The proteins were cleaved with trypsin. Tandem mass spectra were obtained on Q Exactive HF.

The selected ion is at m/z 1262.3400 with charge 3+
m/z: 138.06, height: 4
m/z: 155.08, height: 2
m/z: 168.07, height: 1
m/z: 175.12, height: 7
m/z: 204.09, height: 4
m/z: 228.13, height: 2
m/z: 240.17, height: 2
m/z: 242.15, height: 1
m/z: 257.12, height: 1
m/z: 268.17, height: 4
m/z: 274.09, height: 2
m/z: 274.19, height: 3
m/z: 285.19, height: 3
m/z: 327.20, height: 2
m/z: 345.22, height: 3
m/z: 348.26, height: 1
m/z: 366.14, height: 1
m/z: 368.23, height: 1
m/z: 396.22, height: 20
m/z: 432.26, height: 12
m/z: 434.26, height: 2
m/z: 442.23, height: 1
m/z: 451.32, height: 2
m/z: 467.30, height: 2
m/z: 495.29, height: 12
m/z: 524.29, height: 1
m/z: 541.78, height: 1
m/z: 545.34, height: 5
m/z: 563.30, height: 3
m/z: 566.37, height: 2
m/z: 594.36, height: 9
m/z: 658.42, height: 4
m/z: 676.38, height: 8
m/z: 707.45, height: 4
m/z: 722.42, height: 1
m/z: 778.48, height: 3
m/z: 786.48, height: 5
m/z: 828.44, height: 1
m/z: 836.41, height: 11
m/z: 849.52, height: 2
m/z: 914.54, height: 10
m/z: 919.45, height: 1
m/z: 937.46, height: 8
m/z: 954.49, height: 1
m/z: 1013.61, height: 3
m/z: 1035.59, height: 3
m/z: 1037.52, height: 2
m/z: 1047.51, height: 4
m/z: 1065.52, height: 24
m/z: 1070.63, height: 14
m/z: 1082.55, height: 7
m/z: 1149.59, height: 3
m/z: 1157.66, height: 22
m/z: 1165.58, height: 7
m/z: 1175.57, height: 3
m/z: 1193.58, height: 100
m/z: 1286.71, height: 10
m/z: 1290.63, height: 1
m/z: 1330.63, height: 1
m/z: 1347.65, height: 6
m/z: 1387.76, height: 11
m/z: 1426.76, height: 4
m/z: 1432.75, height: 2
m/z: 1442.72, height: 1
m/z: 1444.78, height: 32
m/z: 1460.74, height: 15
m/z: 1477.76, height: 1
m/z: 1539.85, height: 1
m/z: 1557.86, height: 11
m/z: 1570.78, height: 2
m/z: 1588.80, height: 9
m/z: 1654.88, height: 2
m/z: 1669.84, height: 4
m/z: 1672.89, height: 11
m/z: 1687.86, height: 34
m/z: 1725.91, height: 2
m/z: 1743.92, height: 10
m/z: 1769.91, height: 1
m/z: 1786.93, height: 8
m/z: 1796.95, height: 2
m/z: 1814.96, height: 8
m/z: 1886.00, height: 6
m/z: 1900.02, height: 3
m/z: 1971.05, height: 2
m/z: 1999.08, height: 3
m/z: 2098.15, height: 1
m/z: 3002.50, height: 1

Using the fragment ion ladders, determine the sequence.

Given a precursor m/z of 1262.3400 and a charge of 3+, the neutral mass equals 3783.998 Da.

The y-ion series, read from the C-terminus, with a start of 19.018 (water plus a proton):
y1 175.12: +156.10 = R
y2 274.19: +99.07 = V
y3 345.22: +71.03 = A
y4 432.26: +87.04 = S
y5 545.34: +113.08 = L/I
y6 658.42: +113.08 = L/I
y7 786.48: +128.06 = Q
y8 914.54: +128.06 = Q
y9 1013.61: +99.07 = V
y10 1070.63: +57.02 = G
y11 1157.66: +87.03 = S
y12 1286.71: +129.05 = E
y13 1387.76: +101.05 = T
y14 1444.78: +57.02 = G
y15 1557.86: +113.08 = L/I
y16 1672.89: +115.03 = D
y17 1743.92: +71.03 = A
y18 1814.96: +71.04 = A
y19 1886.00: +71.04 = A
y20 1999.08: +113.08 = L/I
y21 2098.15: +99.07 = V
Between the last y ion and the whole peptide (MH+): 1686.86 = an unread stretch

Beginning at a proton (1.007), read the b ions from the N-terminus:
b1 434.26: +433.25 = E with the terminal +304.21
b2 563.30: +129.04 = E
b3 676.38: +113.08 = L/I
b4 836.41: +160.03 = C(+57.02)
b5 937.46: +101.05 = T
b6 1065.52: +128.06 = Q
b7 1193.58: +128.06 = Q
b8 1290.63: +97.05 = P
b9 1347.65: +57.02 = G
b10 1460.74: +113.09 = L/I
b11 1588.80: +128.06 = Q
b12 1687.86: +99.06 = V
b13 1786.93: +99.07 = V
b14 1900.02: +113.09 = L/I
b15 1971.05: +71.03 = A

Peptide matched to the spectrum: (tmtpro)-EELC(cam)TQQPGLQVVLAAADLGTESGVQQLLSAVR, computed mass 3784.000 Da. The ladders do not distinguish L from I.

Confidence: 99%
What each peak is: 155.08 is int. PG, 175.12 is y1, 228.13 is int. QV, 242.15 is int. LQ, 257.12 is int. QQ, 268.17 is int. PGL, 274.19 is y2, 327.20 is int. QVV, 345.22 is y3, 396.22 is int. QPGL, 432.26 is y4, 434.26 is b1, 495.29 is int. PGLQV, 545.34 is y5, 563.30 is b2, 594.36 is int. PGLQVV, 658.42 is y6, 676.38 is b3, 786.48 is y7, 836.41 is b4, 914.54 is y8, 919.45 is b5-18, 937.46 is b5, 1013.61 is y9, 1037.52 is a6, 1047.51 is b6-18, 1065.52 is b6, 1070.63 is y10, 1157.66 is y11, 1165.58 is a7, 1175.57 is b7-18, 1193.58 is b7, 1286.71 is y12, 1290.63 is b8, 1330.63 is b9-17, 1347.65 is b9, 1387.76 is y13, 1426.76 is y14-18, 1432.75 is a10, 1442.72 is b10-18, 1444.78 is y14, 1460.74 is b10, 1539.85 is y15-18, 1557.86 is y15, 1570.78 is b11-18, 1588.80 is b11, 1654.88 is y16-18, 1669.84 is b12-18, 1672.89 is y16, 1687.86 is b12, 1725.91 is y17-18, 1743.92 is y17, 1769.91 is b13-17, 1786.93 is b13, 1796.95 is y18-18, 1814.96 is y18, 1886.00 is y19, 1900.02 is b14, 1971.05 is b15, 1999.08 is y20, 2098.15 is y21